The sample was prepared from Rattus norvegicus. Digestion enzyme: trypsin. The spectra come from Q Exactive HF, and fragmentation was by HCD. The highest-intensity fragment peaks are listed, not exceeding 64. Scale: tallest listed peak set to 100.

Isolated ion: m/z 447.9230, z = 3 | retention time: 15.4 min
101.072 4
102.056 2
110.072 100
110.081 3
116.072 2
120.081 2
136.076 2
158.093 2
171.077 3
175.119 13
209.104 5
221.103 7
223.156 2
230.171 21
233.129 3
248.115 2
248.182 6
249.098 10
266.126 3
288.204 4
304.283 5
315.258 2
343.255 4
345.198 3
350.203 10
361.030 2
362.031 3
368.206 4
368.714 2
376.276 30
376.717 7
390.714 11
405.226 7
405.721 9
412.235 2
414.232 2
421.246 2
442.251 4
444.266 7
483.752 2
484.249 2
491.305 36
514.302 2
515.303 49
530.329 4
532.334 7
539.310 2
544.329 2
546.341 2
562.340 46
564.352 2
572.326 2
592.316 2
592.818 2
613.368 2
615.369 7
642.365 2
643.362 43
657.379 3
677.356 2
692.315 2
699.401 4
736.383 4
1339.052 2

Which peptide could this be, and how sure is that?
- (+229.16)-LGDQHADK(+229.16) 0.99

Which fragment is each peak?
376.276 y_1; 491.305 y_2; 562.340 y_3; 699.401 y_4; 350.203 y_4²⁺; 414.232 y_5²⁺; 343.255 b_1; 515.303 b_3; 643.362 b_4; 390.714 b_5²⁺; 483.752 b_7²⁺; 544.329 y_3-H2O; 405.226 y_5-H2O²⁺; 405.721 y_5-NH3²⁺; 315.258 a_1; 615.369 a_4; 442.251 precursor-NH3³⁺; 209.104 HA internal; 266.126 QH internal; 101.072 imm Q; 110.072 imm H; 230.171 intact tag; 484.249 b_7²⁺ M+1

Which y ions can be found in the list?
y1, y2, y3, y4 and y5.

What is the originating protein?
Amphiphysin (Amph, O08838), residues 234 to 241 (shared; other genes: 1).

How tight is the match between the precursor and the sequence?
The calculated m/z comes out at 447.9224, for an error of +1.3 ppm.

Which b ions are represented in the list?
b1, b3, b4, b5 and b7.